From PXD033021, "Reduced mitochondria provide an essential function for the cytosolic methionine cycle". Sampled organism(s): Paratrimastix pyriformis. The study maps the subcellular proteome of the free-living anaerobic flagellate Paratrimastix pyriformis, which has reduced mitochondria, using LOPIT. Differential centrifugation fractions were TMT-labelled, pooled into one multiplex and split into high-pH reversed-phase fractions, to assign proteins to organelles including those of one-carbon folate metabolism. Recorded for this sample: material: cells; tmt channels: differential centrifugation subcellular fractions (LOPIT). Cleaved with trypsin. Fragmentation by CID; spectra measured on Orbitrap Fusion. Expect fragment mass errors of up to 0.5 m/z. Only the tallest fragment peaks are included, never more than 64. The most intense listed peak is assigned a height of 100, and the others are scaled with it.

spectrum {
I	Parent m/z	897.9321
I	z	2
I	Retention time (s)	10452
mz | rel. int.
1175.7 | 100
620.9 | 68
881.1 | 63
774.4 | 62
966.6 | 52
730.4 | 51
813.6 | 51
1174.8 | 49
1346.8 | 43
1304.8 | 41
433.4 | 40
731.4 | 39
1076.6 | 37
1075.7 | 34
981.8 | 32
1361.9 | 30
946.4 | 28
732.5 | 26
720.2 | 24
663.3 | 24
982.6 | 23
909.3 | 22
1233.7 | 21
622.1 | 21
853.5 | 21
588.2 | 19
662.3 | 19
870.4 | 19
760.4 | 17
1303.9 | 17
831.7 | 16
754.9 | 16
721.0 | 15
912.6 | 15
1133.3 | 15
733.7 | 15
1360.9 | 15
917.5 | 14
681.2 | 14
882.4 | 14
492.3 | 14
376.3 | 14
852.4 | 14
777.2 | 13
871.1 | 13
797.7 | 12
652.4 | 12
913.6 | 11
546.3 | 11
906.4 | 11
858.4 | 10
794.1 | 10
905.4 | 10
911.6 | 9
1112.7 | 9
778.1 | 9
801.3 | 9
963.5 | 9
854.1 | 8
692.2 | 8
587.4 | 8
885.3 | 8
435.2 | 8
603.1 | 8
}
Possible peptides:
- (+229.16)-WFVDQGLVEGWDD - 99%
Mods: a TMT 6/10/11-plex tag on the N-terminus | Error: +1.8 ppm | Intensity explained: 15% | Cleavages seen: 7 of 12 | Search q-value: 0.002 | From protein: glutamate--tRNA ligase (PAPYR_6554, A0ABQ8UM84) | Position in protein: 485-497 | Residues the ladder does not order: W1-V3, G6-L7, W11-D13
Peaks accounted for:
  1174.8 b8
  1075.7 b7
  720.2 y6
  662.3 b3
  721.0 y6 13C
  1133.3 y10
  1360.9 b10
  492.3 y4
  777.2 b4
  905.4 b5
  435.2 y3
  603.1 y5-18